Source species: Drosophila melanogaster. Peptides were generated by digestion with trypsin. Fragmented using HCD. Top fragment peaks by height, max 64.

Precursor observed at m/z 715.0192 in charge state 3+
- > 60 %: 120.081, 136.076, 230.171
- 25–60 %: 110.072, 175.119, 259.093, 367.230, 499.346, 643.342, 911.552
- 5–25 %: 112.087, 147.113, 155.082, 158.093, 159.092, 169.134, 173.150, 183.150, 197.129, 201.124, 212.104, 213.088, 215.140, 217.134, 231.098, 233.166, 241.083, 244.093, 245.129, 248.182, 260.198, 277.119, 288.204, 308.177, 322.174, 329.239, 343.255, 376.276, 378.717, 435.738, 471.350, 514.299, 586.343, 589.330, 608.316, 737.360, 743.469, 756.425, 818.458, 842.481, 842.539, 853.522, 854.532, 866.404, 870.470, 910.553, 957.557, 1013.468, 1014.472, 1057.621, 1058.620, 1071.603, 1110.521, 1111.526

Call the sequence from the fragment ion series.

From precursor m/z 715.0192 and charge 3+, the neutral mass comes to 2142.036 Da.

The y ions, taken from the C-terminus, build up from water plus a proton (19.018):
y1 175.119: +156.101 = R
y 608.316: +433.197 = an open gap
y 737.360: +129.044 = E
y 866.404: +129.044 = E
y 1013.468: +147.064 = F
y 1110.521: +97.053 = P
Last y ion to MH+: 1032.52 = an open gap

b ions, from the N-terminus, starting at a proton (1.007):
b1 367.230: +366.223 = H with the terminal +229.16
b2 514.299: +147.069 = F
b3 643.342: +129.043 = E
b4 756.425: +113.083 = L/I
b5 870.470: +114.045 = N

Between the cleavages of b 870.470 and y 1110.521, by the precursor mass: 163.06 = Y

Together the steps give [+229.1629]-HFELNYPFEE(433.197 Da)R, with each open stretch written as its mass. L is written for L/I.

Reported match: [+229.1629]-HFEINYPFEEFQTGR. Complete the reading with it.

Gap 433.197 -> FQTG (433.196)
Total: 2142.037 Da calculated, 2142.036 Da from the precursor.

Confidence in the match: 99%
Matched peaks: 110.07 is immonium H, 112.09 is immonium R-NH3, 120.08 is immonium F, 136.08 is immonium Y, 158.09 is y1-NH3, 175.12 is y1, 217.13 is int(PF-CO), 230.17 is cleaved tag, 231.10 is int(EE-CO), 241.08 is int(EE-H2O), 245.13 is int(PF), 259.09 is int(EE), 277.12 is int(FE), 322.17 is b3++, 367.23 is b1, 378.72 is b4++, 435.74 is b5++, 514.30 is b2, 608.32 is y5, 643.34 is b3, 737.36 is y6, 756.43 is b4, 866.40 is y7, 870.47 is b5, 1013.47 is y8, 1014.47 is y8 M+1, 1110.52 is y9, 1111.53 is y9 M+1